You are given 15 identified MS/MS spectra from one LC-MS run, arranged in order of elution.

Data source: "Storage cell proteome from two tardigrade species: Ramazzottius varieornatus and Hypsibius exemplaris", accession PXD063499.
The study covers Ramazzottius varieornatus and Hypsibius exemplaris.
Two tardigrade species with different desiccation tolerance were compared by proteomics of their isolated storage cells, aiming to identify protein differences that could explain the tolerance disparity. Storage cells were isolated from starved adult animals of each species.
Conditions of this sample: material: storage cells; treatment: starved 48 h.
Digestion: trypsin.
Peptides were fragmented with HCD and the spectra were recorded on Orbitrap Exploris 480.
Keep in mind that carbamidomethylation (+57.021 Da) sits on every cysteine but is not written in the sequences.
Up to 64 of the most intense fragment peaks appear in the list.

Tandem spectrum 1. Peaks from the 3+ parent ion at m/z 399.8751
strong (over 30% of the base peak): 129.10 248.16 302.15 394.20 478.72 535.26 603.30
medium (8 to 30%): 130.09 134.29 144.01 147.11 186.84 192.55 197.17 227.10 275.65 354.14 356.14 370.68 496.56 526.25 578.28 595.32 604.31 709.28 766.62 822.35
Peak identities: y1 +K 147.11 | y2 +T 248.16 | y5 +PEE 603.30 | y5(2+) 302.15 | y6(2+) +H 370.68 | y8(2+) +TD 478.72 | y9(2+) +L 535.26 | b5 595.32 | b9(2+) 526.25 | y1-H2O 129.10 | y1-NH3 130.09 | p-NH3(3+) 394.20 | int(PE) 227.10 | int(TDH) 354.14 | int(PEE) 356.14
Proposed sequence: KLTDHPEETK
Confidence: very high, 99%
Mods: none | Molecular formula: C51H84N14O19 | Mass error: -0.2 ppm | Intensity explained: 75% | Bonds covered: 6 of 9 | Order taken from the database: T3-D4, P6-E8

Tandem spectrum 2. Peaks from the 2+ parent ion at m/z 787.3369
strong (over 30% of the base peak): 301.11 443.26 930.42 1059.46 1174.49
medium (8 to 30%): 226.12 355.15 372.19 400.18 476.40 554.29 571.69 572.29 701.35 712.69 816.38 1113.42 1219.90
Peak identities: y4 443.26 | y5 +E 572.29 | y6 +E 701.35 | y7 +D 816.38 | y8 +N 930.42 | y9 +E 1059.46 | y10 +D 1174.49 | b4 301.11 | b5 +V 400.18 | y5-H2O 554.29 | a5 372.19 | int(PQ) 226.12
Proposed sequence: AGGDVDENDEEPQAK
Confidence: very high, 99%
Mods: none | Molecular formula: C62H96N18O30 | Mass error: +3.3 ppm | Intensity explained: 85% | Bonds covered: 8 of 14 | Order taken from the database: A1-D4, P12-K15

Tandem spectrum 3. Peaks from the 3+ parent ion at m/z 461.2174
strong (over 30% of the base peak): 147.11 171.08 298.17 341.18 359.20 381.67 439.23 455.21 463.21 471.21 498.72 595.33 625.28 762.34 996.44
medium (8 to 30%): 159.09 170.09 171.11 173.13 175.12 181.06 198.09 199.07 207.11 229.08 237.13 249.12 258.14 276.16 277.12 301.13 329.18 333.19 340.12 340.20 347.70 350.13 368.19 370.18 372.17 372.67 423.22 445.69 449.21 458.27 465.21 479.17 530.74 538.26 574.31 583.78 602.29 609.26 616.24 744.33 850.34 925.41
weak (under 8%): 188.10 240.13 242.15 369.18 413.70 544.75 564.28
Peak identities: y1 +K 147.11 | y2 +E 276.16 | y3 +F 423.22 | y4 +D 538.26 | y5 +S 625.28 | y6 +H 762.34 | y6(2+) 381.67 | y7 +Y 925.41 | y7(2+) 463.21 | y8 +A 996.44 | y8(2+) 498.72 | y10(2+) +GI 583.78 | y2-H2O 258.14 | y6-H2O 744.33 | y6-H2O(2+) 372.67 | b2-H2O 198.09 | b2-NH3 199.07 | b4-H2O 368.19 | b4-NH3 369.18 | b5-H2O 439.23 | b6-H2O 602.29 | b7-H2O(2+) 370.18 | b8-H2O(2+) 413.70 | b9-H2O(2+) 471.21 | b10-H2O(2+) 544.75 | b11-H2O(2+) 609.26 | a2 188.10 | p-H2O(3+) 455.21 | int(GI) 171.11 | int(GIA) 242.15 | int(FE-CO) 249.12 | int(FE) 277.12 | int(YH) 301.13 | int(SGIA) 329.18 | int(HSD) 340.12 | int(SDF) 350.13 | int(AYH) 372.17 | int(SDFE) 479.17
Proposed sequence: QSGIAYHSDFEK
Confidence: very high, 99%
Mods: none | Molecular formula: C61H88N16O21 | Mass error: -0.5 ppm | Intensity explained: 67% | Bonds covered: 9 of 11 | Order taken from the database: Q1-S2, G3-I4

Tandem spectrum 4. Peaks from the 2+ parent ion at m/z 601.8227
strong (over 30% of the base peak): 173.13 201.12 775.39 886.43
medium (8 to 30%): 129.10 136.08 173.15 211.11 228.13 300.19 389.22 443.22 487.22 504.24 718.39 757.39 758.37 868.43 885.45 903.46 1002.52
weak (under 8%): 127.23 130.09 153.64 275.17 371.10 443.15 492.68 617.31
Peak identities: y2 +QK 275.17 | y3 +N 389.22 | y4 +D 504.24 | y5 +I 617.31 | y6 +T 718.39 | y7 +G 775.39 | y8 +Q 903.46 | y9 +V 1002.52 | b2 +SL 201.12 | b3 +V 300.19 | y1-H2O 129.10 | y1-NH3 130.09 | y4-NH3 487.22 | y7-H2O 757.39 | y7-NH3 758.37 | y8-H2O 885.45 | y8-NH3 886.43 | y8-H2O(2+) 443.22 | a2 173.13 | int(VQ) 228.13
Proposed sequence: SLVQGTIDNQK
Confidence: very high, 99%
Mods: none | Molecular formula: C50H87N15O19 | Mass error: +0.5 ppm | Intensity explained: 89% | Bonds covered: 8 of 10 | Order taken from the database: S1-L2, Q10-K11

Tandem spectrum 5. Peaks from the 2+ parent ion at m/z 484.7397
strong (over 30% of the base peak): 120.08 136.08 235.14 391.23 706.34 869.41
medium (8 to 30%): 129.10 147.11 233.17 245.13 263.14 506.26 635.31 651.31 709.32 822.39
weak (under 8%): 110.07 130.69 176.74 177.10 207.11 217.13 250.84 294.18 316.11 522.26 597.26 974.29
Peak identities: y1 +K 147.11 | y2 +F 294.18 | y3 +P 391.23 | y4 +D 506.26 | y5 +E 635.31 | y6 +A 706.34 | y7 +Y 869.41 | b2 +VY 263.14 | y1-H2O 129.10 | b2-H2O 245.13 | a2 235.14 | int(AED) 316.11 | immonium F 120.08 | immonium Y 136.08
Proposed sequence: VYAEDPFK
Confidence: very high, 99%
Mods: none | Molecular formula: C46H65N9O14 | Mass error: -0.3 ppm | Intensity explained: 84% | Bonds covered: 7 of 7 | Order taken from the database: none

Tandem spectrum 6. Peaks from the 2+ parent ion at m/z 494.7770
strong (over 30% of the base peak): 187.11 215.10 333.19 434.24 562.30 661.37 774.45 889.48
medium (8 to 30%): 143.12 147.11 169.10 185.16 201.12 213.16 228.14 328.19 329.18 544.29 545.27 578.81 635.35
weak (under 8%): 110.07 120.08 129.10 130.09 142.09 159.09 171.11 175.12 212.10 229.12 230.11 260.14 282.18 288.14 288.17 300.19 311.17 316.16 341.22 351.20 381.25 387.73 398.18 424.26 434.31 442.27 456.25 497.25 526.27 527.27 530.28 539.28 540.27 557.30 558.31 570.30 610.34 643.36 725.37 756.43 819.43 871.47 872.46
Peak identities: y1 +K 147.11 | y2 +W 333.19 | y3 +T 434.24 | y4 +Q 562.30 | y5 +V 661.37 | y6 +I 774.45 | y6(2+) 387.73 | y7 +D 889.48 | b2 +VD 215.10 | b3 +I 328.19 | y1-H2O 129.10 | y1-NH3 130.09 | y2-NH3 316.16 | y4-H2O 544.29 | y4-NH3 545.27 | y5-H2O 643.36 | y6-H2O 756.43 | y7-H2O 871.47 | a2 187.11 | a3 300.19 | int(IV-CO) 185.16 | int(DI-CO) 201.12 | int(QT-H2O) 212.10 | int(IV) 213.16 | int(VQ) 228.14 | int(DI) 229.12 | int(QT) 230.11 | int(TW-CO) 260.14 | int(TW) 288.14 | int(VQT-H2O) 311.17 | int(VQT) 329.18 | int(IVQ) 341.22 | int(IVQT) 442.27 | immonium W 159.09
Proposed sequence: VDIVQTWK
Confidence: very high, 99%
Mods: none | Molecular formula: C46H73N11O13 | Mass error: +0.5 ppm | Intensity explained: 82% | Bonds covered: 7 of 7 | Order taken from the database: none

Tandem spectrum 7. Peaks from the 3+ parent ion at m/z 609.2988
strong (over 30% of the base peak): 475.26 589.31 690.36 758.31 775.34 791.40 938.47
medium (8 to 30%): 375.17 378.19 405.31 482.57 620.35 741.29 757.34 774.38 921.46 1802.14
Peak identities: y5 475.26 | y6 +N 589.31 | y7 +T 690.36 | y8 +T 791.40 | y9 +F 938.47 | b3 +NPY 375.17 | b8 775.34 | y8-NH3 774.38 | b8-H2O 757.34 | b8-NH3 758.31
Proposed sequence: NPYGNGTAIFTTNGATAR
Confidence: high, 90%
Mods: none | Molecular formula: C78H120N24O27 | Mass error: -0.5 ppm | Intensity explained: 80% | Bonds covered: 7 of 17 | Order taken from the database: N1-Y3, G4-A8, G14-R18

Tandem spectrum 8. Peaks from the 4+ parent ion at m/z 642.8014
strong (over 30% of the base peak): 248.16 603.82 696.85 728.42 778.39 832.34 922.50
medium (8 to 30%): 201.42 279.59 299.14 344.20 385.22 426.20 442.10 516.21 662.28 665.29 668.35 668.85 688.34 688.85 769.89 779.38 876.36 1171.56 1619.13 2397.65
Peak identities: y2 +TK 248.16 | y3 +H 385.22 | y6 +PVF 728.42 | y8 +GH 922.50 | y11(2+) +GNI 603.82 | y12(2+) +E 668.35 | y13(2+) +G 696.85 | y14(2+) +Y 778.39 | b6 662.28 | y13-NH3(2+) 688.34 | b5-NH3 516.21 | b8-H2O 832.34 | int(PVF) 344.20 | y12(2+)+i 668.85 | y13-NH3(2+)+i 688.85
Proposed sequence: VGDFNESTYYGEGNIGHPVFHTK
Confidence: high, 90%
Mods: none | Molecular formula: C116H162N30O37 | Mass error: +1.9 ppm | Intensity explained: 72% | Bonds covered: 9 of 22 | Order taken from the database: V1-E6, S7-Y9, G13-I15, G16-H17, P18-F20, T22-K23

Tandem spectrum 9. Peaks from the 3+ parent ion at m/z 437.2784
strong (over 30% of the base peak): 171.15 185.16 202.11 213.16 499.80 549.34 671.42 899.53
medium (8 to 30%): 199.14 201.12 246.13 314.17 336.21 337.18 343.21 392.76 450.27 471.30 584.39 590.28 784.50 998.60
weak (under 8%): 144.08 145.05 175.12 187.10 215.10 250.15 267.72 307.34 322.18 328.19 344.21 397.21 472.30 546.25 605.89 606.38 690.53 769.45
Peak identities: y1 +R 175.12 | y3 +PA 343.21 | y4 +K 471.30 | y5 +L 584.39 | y6 +S 671.42 | y6(2+) 336.21 | y7 +L 784.50 | y7(2+) 392.76 | y8 +D 899.53 | y8(2+) 450.27 | y9 +V 998.60 | y9(2+) 499.80 | y10(2+) +V 549.34 | y11(2+) +I 605.89 | b2 +VI 213.16 | a2 185.16 | int(VV-CO) 171.15 | int(VV) 199.14 | int(LS) 201.12 | int(VD) 215.10 | int(VVD) 314.17 | int(VDL) 328.19
Proposed sequence: VIVVDLSLKPAR
Confidence: very high, 99%
Mods: none | Molecular formula: C60H108N16O16 | Mass error: +0.3 ppm | Intensity explained: 81% | Bonds covered: 10 of 11 | Order taken from the database: P10-A11

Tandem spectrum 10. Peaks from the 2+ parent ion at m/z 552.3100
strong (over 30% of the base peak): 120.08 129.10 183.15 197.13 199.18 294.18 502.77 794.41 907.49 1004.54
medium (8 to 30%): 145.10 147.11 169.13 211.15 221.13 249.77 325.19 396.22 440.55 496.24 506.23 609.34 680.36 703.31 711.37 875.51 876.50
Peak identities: y1 +K 147.11 | y2 +F 294.18 | y4 +SD 496.24 | y6 +AL 680.36 | y7 +N 794.41 | y8 +L 907.49 | y9 +P 1004.54 | y9(2+) 502.77 | b2 +VP 197.13 | y1-H2O 129.10 | a2 169.13 | int(PL-CO) 183.15 | int(PL) 211.15 | int(PLN) 325.19 | immonium F 120.08
Proposed sequence: VPLNALSDFK
Confidence: very high, 99%
Mods: none | Molecular formula: C51H82N12O15 | Mass error: +2.9 ppm | Intensity explained: 77% | Bonds covered: 7 of 9 | Order taken from the database: A5-L6, S7-D8

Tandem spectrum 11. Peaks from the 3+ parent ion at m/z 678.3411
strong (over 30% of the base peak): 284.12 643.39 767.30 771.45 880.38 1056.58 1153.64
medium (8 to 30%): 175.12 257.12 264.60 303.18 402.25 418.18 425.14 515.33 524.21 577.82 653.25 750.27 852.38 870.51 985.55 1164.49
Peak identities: y1 +R 175.12 | y2 +Q 303.18 | y3 +V 402.25 | y4 +I 515.33 | y5 +Q 643.39 | y6 +Q 771.45 | y7 +V 870.51 | y8 +D 985.55 | y9 +A 1056.58 | y10 +P 1153.64 | b4 425.14 | b5 +V 524.21 | b6 +E 653.25 | b7 +N 767.30 | b8 +L 880.38 | b7-NH3 750.27 | a8 852.38 | int(QQ) 257.12 | int(PAD) 284.12
Proposed sequence: HDGDVENLPADVQQIVQR
Confidence: very high, 99%
Mods: none | Molecular formula: C85H137N27O31 | Mass error: +2.0 ppm | Intensity explained: 92% | Bonds covered: 14 of 17 | Order taken from the database: H1-D4

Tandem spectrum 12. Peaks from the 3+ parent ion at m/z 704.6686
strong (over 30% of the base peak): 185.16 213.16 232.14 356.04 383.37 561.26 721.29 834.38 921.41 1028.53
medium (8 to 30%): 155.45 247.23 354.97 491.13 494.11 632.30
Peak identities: y2 +GR 232.14 | y5 +DVD 561.26 | y6 +C 721.29 | y7 +L 834.38 | y8 +S 921.41 | b2 +VL 213.16 | b10 1028.53 | a2 185.16
Proposed sequence: VLTTADLGQEYSLCDVDGR
Confidence: high, 90%
Mods: only the fixed ones | Molecular formula: C88H142N24O34S | Mass error: -0.1 ppm | Intensity explained: 71% | Bonds covered: 7 of 18 | Order taken from the database: V1-L2, T3-E10, D15-D17, G18-R19

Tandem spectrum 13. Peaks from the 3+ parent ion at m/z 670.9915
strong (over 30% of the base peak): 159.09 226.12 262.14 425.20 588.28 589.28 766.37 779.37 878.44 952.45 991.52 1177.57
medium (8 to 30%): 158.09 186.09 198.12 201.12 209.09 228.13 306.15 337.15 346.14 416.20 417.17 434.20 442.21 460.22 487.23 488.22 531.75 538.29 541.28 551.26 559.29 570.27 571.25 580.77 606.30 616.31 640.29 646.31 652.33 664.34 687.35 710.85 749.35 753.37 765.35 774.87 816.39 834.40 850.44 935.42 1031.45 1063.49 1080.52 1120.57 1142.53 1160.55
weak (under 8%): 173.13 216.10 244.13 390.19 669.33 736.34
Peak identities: y2 +DK 262.14 | y3 +Y 425.20 | y4 +L 538.29 | y5 +N 652.33 | y6 +N 766.37 | y7 +W 952.45 | y8 +Q 1080.52 | y9 +P 1177.57 | y9(2+) 589.28 | b2 +QS 216.10 | b4 +FA 434.20 | b8 834.40 | y2-H2O 244.13 | y6-NH3 749.35 | y7-NH3 935.42 | y8-NH3 1063.49 | y8-H2O(2+) 531.75 | y9-NH3(2+) 580.77 | b3-NH3 346.14 | b4-H2O 416.20 | b4-NH3 417.17 | b5-H2O 487.23 | b6-H2O 588.28 | b7-H2O 687.35 | b8-H2O 816.39 | int(TV-CO) 173.13 | int(PQ-CO) 198.12 | int(TV) 201.12 | int(PQ) 226.12 | int(NL) 228.13 | int(SFA) 306.15 | int(PQWNN) 640.29 | int(PQWNNL) 753.37 | immonium W 159.09
Proposed sequence: QSFAATVEPQWNNLYDK
Confidence: very high, 99%
Mods: none | Molecular formula: C91H131N23O29 | Mass error: +2.2 ppm | Intensity explained: 66% | Bonds covered: 10 of 16 | Order taken from the database: Q1-S2, F3-A4, A5-E8, D16-K17

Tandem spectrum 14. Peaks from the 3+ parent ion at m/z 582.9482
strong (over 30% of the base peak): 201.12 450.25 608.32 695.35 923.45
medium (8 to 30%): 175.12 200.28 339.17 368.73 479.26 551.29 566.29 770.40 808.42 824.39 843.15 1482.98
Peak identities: y1 +R 175.12 | y3 +FQ 450.25 | y4 +T 551.29 | y5 +G 608.32 | y6 +S 695.35 | y7 +E 824.39 | b4 479.26 | b5 +S 566.29 | b7 +IE 808.42 | b8 +D 923.45 | y6-H2O(2+) 339.17 | a2 201.12
Proposed sequence: DILHSIEDESGTFQR
Confidence: very high, 99%
Mods: none | Molecular formula: C74H115N21O28 | Mass error: +0.4 ppm | Intensity explained: 83% | Bonds covered: 9 of 14 | Order taken from the database: D1-H4, I6-E7, F13-Q14

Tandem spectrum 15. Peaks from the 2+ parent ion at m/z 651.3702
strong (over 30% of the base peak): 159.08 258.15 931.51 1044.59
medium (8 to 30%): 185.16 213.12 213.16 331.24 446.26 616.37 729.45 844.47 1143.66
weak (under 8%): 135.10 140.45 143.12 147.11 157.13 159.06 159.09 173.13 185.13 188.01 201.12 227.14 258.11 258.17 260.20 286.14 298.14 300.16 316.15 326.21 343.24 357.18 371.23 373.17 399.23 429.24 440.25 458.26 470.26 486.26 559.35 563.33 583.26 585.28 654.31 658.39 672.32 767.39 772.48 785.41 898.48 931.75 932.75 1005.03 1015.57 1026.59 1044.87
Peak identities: y1 +K 147.11 | y2 +L 260.20 | y3 +A 331.24 | y4 +D 446.26 | y5 +L 559.35 | y6 +G 616.37 | y7 +L 729.45 | y8 +D 844.47 | y9 +S 931.51 | y10 +L 1044.59 | y11 +V 1143.66 | b2 +SA 159.08 | b3 +V 258.15 | b4 +L 371.23 | b5 +S 458.26 | y10-H2O 1026.59 | y11-H2O(2+) 563.33 | a4 343.24 | int(AL-CO) 157.13 | int(LS-CO) 173.13 | int(AL) 185.13 | int(VL-CO) 185.16 | int(LS) 201.12 | int(VL) 213.16 | int(DLG) 286.14 | int(LSD-H2O) 298.14 | int(LDA) 300.16 | int(LSD) 316.15 | int(GLDA) 357.18 | int(SDLG) 373.17 | int(DLGL) 399.23
Proposed sequence: SAVLSDLGLDALK
Confidence: very high, 99%
Mods: none | Molecular formula: C57H100N14O20 | Mass error: +1.5 ppm | Intensity explained: 83% | Bonds covered: 11 of 12 | Order taken from the database: S1-A2